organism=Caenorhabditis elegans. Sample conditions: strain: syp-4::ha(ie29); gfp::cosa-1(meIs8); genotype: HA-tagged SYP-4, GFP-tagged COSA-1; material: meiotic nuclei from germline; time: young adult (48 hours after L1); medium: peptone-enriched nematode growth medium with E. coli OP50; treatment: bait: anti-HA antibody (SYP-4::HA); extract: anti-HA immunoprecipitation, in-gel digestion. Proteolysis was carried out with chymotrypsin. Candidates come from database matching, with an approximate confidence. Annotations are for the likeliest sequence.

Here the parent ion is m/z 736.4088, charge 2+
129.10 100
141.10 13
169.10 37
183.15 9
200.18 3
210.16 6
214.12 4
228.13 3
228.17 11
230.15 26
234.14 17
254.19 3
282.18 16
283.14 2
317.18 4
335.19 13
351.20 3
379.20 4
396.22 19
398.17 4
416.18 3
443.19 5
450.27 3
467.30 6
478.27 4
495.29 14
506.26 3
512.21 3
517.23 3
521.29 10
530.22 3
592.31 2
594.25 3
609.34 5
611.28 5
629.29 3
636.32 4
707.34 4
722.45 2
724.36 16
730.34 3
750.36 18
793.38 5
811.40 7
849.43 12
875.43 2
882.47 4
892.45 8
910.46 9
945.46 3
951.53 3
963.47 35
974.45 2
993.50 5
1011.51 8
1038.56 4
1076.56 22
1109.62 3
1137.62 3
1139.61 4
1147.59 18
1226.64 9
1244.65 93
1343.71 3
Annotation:
234.14  y2 +KS
335.19  y3 +T
521.29  y5 +SV
636.32  y6 +D
750.36  y7 +N
849.43  y8 +V
963.47  y9 +N
1076.56  y10 +I
1147.59  y11 +A
1244.65  y12 +P
1343.71  y13 +V
228.17  b2 +KV
722.45  b7
951.53  b9 +ND
1038.56  b10 +S
1137.62  b11 +V
317.18  y3-H2O
945.46  y9-H2O
1226.64  y12-H2O
210.16  b2-H2O
200.18  a2
141.10  int PA-CO
169.10  int PA
214.12  int NV
228.13  int IN
230.15  int TK
282.18  int PAI
396.22  int PAIN
416.18  int VNDS
443.19  int NVND
495.29  int PAINV
609.34  int PAINVN
Sequence: KVPAINVNDSVTKS 0.99
PTMs: none; Molecular formula: C63H110N18O22; Calculated monoisotopic mass: 1470.8042 Da; Mass error: -0.8 ppm; Matched intensity: 64%; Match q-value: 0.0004; Source protein: Adenosylhomocysteinase (ahcy-1, P27604); Location: 176-189; Organism: Caenorhabditis elegans; Cleavage: one end was not made by the enzyme